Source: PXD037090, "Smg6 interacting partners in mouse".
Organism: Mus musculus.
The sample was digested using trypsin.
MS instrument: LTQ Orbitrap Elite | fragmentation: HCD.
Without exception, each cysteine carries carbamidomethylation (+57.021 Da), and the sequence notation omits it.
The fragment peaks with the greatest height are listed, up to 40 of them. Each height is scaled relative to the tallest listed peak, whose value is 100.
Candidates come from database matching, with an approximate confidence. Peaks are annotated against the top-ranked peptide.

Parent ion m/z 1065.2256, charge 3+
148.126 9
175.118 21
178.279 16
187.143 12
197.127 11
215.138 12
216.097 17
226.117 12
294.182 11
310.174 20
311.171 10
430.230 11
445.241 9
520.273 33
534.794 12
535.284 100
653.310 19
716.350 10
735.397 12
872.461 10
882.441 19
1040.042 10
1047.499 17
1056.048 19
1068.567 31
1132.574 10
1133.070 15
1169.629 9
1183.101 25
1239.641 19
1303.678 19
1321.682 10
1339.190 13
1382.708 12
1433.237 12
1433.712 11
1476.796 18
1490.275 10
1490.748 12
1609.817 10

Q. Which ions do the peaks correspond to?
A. y4 535.28, y9 1068.57, y23^2 1183.10, y2 310.17, y24^2 1239.64, y25^2 1303.68, b18-18^2 882.44, int TN 216.10, y22^2 iso1 1133.07, y26^2 1339.19, y6 735.40, a2 187.14, y9^2 534.79, int PQ 226.12, y27^2 1382.71, b2 215.14, y28^2 1433.24, b29-18^2 1433.71, b4 430.23, b2-18 197.13, b3-18 311.17, y7 872.46, y29^2 1490.28, b27-17^2 1321.68, y20^2 1040.04, b7 716.35, y22^2 1132.57, y10 1169.63

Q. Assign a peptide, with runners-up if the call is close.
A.
#1 ITNTSAQITGQRPAPASSATATPVHSIPQYK [high]

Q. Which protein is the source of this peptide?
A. Polyadenylate-binding protein (Pabpc2, Q62029), residues 478 to 508; it is shared, with other genes numbering 1.

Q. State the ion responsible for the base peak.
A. The peak at m/z 535.284 is assigned to y4, which represents the last 4 residues (PQYK), charge 1+.